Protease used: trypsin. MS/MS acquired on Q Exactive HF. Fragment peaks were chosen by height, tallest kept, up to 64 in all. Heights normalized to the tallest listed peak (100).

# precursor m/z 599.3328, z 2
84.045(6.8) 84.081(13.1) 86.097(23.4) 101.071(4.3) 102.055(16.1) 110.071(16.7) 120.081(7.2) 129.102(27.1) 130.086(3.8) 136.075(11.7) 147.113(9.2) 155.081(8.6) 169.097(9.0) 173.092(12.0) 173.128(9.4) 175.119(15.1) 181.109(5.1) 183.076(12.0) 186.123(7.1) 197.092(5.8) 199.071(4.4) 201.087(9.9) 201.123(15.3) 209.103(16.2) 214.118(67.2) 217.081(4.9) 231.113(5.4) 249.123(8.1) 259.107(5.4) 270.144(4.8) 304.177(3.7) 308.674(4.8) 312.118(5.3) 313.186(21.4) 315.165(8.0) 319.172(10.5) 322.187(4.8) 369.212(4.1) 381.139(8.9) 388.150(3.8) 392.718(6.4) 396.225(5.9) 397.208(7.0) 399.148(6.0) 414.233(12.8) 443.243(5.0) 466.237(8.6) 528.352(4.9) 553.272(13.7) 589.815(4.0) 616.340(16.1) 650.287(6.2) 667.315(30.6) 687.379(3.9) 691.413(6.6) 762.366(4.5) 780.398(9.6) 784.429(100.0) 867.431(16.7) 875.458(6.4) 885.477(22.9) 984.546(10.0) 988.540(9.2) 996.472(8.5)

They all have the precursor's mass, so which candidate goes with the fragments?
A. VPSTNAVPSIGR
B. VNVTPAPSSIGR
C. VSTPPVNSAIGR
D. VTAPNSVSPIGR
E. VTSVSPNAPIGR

Selected: B, VNVTPAPSSIGR. b and y ions matched in the spectrum: 1 for A, 12 for B, 1 for C, 3 for D and 2 for E.

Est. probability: 99%
Peaks accounted for: immonium L/I (86.097); internal PA (169.097); internal VT-CO (173.128); y1 (175.119); a2 (186.123); b2-NH3 (197.092); internal VT (201.123); b2 (214.118); internal TPA (270.144); y6++ (308.674); b3 (313.186); internal NVT (315.165); internal VTPA (369.212); y8++ (392.718); b4-H2O (396.225); b4-NH3 (397.208); b4 (414.233); y9++ (443.243); y6 (616.340); y7 (687.379); y8 (784.429); y9 (885.477); y10 (984.546)